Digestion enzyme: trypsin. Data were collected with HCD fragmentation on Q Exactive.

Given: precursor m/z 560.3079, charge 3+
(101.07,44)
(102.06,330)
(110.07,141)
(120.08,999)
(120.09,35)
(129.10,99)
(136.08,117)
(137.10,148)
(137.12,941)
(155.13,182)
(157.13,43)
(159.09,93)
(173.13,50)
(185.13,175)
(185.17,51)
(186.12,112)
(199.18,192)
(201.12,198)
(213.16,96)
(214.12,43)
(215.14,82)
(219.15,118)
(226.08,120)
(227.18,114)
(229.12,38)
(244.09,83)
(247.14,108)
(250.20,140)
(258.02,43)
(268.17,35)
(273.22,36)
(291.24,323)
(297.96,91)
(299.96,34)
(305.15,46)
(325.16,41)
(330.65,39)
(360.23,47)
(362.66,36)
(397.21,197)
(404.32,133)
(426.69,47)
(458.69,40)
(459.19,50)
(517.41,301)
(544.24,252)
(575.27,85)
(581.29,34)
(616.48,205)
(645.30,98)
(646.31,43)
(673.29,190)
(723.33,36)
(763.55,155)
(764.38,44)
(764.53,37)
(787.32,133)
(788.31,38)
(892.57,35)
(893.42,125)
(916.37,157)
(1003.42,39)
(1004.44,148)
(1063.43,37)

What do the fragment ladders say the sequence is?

The precursor ion at m/z 560.3079 carries charge 3+, so its neutral mass is 1677.902 Da.

The y ions, taken from the C-terminus, build up from water plus a proton (19.018):
y1 155.13: +136.11 = K(+8.01)
y2 291.24: +136.11 = K(+8.01)
y3 404.32: +113.08 = L/I
y4 517.41: +113.09 = L/I
y5 616.48: +99.07 = V
y6 763.55: +147.07 = F
Remaining mass between the last y ion and MH+: 915.36 = a gap of unknown composition

We read the b series from the N-terminus, starting from a proton (1.007):
b 268.17: +267.16 = a gap of unknown composition
b 397.21: +129.04 = E
b 544.24: +147.03 = M(+15.99)
b 673.29: +129.05 = E
b 787.32: +114.03 = N
b 916.37: +129.05 = E
b 1063.43: +147.06 = F

Partial sequence: (267.16 Da)EM[+15.9949]ENEFVLLK[+8.0142]K[+8.0142]. L = Leu or Ile.

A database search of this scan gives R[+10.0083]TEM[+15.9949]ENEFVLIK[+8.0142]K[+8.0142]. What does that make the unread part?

The gap of 267.16 is R[+10.0083]T, calculated 267.157.
Whole peptide: calculated 1677.897 Da, measured 1677.902.

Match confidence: very strong
Interpreted peaks:
Imm-E: 102.06
Imm-F: 120.08
y1-18: 137.12
y1: 155.13
int. VL-28: 185.17
int. LI-28: 199.18
int. VL: 213.16
int. FV-28: 219.15
int. EN-18: 226.08
int. LI: 227.18
int. EN: 244.09
int. FV: 247.14
int. IK[+8.0142]: 250.20
b2: 268.17
y2: 291.24
int. FVL: 360.23
b3: 397.21
y3: 404.32
b7(2+): 458.69
y4: 517.41
b4: 544.24
y5: 616.48
a5: 645.30
b5: 673.29
b6-64: 723.33
y6: 763.55
b6: 787.32
b7: 916.37
b8: 1063.43